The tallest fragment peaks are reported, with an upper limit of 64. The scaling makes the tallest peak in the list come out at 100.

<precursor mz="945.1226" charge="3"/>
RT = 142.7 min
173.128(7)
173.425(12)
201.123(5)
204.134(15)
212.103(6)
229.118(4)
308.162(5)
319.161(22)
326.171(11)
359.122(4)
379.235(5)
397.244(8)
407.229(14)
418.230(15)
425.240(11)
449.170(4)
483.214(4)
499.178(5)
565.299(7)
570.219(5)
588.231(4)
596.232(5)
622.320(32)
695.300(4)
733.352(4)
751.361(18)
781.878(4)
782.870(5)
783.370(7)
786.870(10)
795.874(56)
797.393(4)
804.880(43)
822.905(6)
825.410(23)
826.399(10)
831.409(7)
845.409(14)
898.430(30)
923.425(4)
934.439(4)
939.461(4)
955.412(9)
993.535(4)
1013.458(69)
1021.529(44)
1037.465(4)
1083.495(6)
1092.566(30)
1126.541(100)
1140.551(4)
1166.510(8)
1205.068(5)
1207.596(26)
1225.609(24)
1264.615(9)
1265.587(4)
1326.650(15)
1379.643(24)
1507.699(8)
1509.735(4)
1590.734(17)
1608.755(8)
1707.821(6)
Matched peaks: int TV-CO = 173.128 | int TV = 201.123 | y2 = 204.134 | int VE = 229.118 | b3-H2O = 308.162 | y3 = 319.161 | b3 = 326.171 | int ADGD = 359.122 | a4 = 397.244 | b4-H2O = 407.229 | y4 = 418.230 | b4 = 425.240 | int DFEG = 449.170 | y5 = 565.299 | y6 = 622.320 | y7-H2O = 733.352 | y7 = 751.361 | b15-H2O^2 = 795.874 | b15^2 = 804.880 | b7 = 825.410 | b16-H2O^2 = 845.409 | y8 = 898.430 | a9 = 993.535 | y9 = 1013.458 | b9 = 1021.529 | b10 = 1092.566 | y10 = 1126.541 | y21^2 = 1140.551 | y22^2 = 1205.068 | b11 = 1207.596 | y11 = 1225.609 | b12 = 1264.615 | y12 = 1326.650 | b13 = 1379.643 | b14 = 1507.699 | b15-H2O = 1590.734 | b15 = 1608.755 | b16 = 1707.821
Candidate: [-17.0265]-QITVEDRPVADGDQTVIDFEGFVDGK, confident, 99%
Mods: cyclisation to pyroglutamate on the N-terminus; Theoretical neutral mass: 2832.3454 Da; Error: +0.2 ppm; Bond coverage: 20 of 25; Protein: Trigger factor (tig, A0A3E2VFI7); Residues: 152-177; Taxon: Enterocloster citroniae; Precursor neutral mass: 2832.346 Da; Residues the ladder does not order: Q1-T3, D6-R7, P8-V9, G25-K26

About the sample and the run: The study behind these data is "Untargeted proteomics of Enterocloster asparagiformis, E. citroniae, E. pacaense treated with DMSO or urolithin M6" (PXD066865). Anaerobic cultures treated 4 h with 50 µM urolithin M6 or DMSO; cells pelleted, PBS-washed, sonicated in Tris/NaCl lysis buffer with protease inhibitors; soluble proteins analysed by untargeted LC-MS/MS on an Orbitrap Fusion. The sample: material: cell lysate; treatment: vehicle (DMSO); time: 4 h. The peptides result from digestion with trypsin. Measured on Orbitrap Fusion.